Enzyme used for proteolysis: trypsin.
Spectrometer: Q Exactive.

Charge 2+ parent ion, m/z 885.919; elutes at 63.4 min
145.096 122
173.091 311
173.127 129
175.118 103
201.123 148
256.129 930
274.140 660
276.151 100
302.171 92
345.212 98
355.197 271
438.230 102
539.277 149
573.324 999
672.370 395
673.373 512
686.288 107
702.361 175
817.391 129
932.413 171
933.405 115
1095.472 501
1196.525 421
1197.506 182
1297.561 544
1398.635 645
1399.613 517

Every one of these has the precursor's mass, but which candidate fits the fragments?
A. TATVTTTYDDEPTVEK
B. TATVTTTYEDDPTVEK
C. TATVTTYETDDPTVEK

Which one? A, TATVTTTYDDEPTVEK. Matched b and y ions per candidate: 11 for A, 9 for B and 7 for C.

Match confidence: very strong
Peak labels: y5 (573.32), b3-H2O (256.13), b3 (274.14), y12 (1398.64), y11 (1297.56), y9 (1095.47), y10 (1196.53), b2 (173.09), b4-H2O (355.20), y6 (702.36), y8 (932.41), int. TV (201.12), y7 (817.39), int. TV-CO (173.13), a2 (145.10), y2 (276.15), int. TVT (302.17)